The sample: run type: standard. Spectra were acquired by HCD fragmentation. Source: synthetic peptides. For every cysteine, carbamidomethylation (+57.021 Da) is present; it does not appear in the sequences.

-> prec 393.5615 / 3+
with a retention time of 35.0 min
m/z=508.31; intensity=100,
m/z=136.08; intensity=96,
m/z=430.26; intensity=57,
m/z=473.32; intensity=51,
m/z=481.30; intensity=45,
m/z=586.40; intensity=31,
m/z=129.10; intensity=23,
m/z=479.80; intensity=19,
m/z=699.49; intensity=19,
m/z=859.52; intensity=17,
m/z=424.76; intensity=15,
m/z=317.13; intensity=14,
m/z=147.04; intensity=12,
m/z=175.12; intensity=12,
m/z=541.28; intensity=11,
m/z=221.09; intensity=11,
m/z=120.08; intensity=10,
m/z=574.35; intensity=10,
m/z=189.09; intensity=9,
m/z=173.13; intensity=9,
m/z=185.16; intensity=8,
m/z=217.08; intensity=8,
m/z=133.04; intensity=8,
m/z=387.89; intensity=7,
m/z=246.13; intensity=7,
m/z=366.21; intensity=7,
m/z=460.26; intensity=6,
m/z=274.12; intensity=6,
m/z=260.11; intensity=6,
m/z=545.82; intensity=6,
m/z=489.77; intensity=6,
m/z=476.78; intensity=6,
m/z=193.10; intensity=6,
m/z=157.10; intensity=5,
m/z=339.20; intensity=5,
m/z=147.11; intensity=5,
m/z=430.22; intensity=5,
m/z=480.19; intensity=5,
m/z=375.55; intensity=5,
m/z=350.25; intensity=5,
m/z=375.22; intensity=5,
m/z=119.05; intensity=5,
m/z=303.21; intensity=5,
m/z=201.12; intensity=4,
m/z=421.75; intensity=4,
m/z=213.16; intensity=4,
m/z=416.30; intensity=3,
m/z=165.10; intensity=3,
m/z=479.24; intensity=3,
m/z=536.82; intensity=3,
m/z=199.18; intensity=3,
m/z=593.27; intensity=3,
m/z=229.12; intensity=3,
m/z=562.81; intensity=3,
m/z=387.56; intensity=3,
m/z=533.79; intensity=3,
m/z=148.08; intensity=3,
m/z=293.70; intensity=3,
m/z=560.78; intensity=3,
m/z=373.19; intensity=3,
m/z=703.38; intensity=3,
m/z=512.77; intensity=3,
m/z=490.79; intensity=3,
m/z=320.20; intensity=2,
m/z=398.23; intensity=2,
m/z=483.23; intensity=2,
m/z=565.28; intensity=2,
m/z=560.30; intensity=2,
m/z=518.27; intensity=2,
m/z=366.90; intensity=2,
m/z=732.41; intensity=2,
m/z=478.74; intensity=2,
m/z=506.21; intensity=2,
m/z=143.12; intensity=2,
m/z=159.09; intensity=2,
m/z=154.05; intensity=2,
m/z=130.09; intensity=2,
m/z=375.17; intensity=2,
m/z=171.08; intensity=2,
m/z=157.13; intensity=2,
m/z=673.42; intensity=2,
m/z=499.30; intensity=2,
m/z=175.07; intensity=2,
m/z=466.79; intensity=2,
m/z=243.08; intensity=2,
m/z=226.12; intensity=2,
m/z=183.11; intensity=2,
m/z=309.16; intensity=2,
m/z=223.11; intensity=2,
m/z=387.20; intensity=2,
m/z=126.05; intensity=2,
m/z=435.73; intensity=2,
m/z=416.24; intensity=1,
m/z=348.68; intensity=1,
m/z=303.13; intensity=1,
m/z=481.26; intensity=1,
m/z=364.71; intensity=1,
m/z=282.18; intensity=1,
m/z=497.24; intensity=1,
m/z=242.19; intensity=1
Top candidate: YGVCLIGLKR
ID confidence: 99%
Lower-ranked matches: none
Precursor mass error: -1.3 ppm
Bonds covered: 9 of 9
Neutral mass: 1177.663 Da
Labelled peaks: {"internal GV-CO": 129.10, "immonium C(cam)": 133.04, "immonium Y": 136.08, "internal GV": 157.10, "y1": 175.12, "a2": 193.10, "b2": 221.09, "internal LK": 242.19, "internal CL-CO": 246.13, "internal VC": 260.11, "internal CL": 274.12, "y5²⁺": 293.70, "y2": 303.21, "internal GVC": 317.13, "y8³⁺": 320.20, "y6²⁺": 350.25, "internal VCL": 373.19, "parent-H2O³⁺": 387.56, "parent-NH3³⁺": 387.89, "y3": 416.30, "y7-NH3²⁺": 421.75, "internal GVCL": 430.22, "y7²⁺": 430.26, "y4": 473.32, "y8²⁺": 479.80, "b4": 480.19, "y9²⁺": 508.31, "a5": 565.28, "y5": 586.40, "b5": 593.27, "y6": 699.49, "y7": 859.52}